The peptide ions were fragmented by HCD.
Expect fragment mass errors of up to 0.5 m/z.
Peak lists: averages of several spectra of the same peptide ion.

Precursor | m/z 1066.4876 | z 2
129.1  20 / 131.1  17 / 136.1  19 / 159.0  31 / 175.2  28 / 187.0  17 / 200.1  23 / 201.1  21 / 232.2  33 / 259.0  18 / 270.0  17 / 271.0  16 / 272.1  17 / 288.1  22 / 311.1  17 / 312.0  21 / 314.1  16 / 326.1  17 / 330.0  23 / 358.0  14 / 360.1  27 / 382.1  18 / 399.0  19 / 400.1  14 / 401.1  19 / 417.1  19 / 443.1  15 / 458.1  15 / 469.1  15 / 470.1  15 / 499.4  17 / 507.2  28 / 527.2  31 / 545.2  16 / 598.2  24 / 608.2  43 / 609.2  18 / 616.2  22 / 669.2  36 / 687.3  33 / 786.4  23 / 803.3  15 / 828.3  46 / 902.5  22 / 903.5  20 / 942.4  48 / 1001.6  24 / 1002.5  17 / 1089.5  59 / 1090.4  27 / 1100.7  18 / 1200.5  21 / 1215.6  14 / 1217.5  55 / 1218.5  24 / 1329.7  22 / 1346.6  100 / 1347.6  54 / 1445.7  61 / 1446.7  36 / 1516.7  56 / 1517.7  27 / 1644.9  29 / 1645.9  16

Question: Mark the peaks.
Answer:
1346.6	y11
1445.7	y12
1089.5	y9
1516.7	y13
1217.5	y10
1347.6	y11 M+1
942.4	y8
828.3	y7
608.2	y5
669.2	b8-H2O
1446.7	y12 M+1
232.2	y2
687.3	b8
159.0	b2
527.2	b6-H2O
507.2	y4
175.2	y1
1090.4	y9 M+1
360.1	y3
1517.7	y13 M+1
1218.5	y10 M+1
598.2	b7-H2O
786.4	b9
288.1	b3
616.2	b7
1200.5	y10-NH3
417.1	b4
136.1	Y immonium
399.0	b4-H2O
609.2	y5 M+1
270.0	b3-H2O
131.1	a2
545.2	b6
470.1	b5-H2O

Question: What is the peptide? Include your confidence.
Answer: SAEEAGAAVEQFNGYTFQGR
Confidence in the match: very strong
Other possibilities: none close

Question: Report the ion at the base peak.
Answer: The peak at m/z 1346.6 belongs to y11, i.e. the last 11 residues (EQFNGYTFQGR), charge 1+.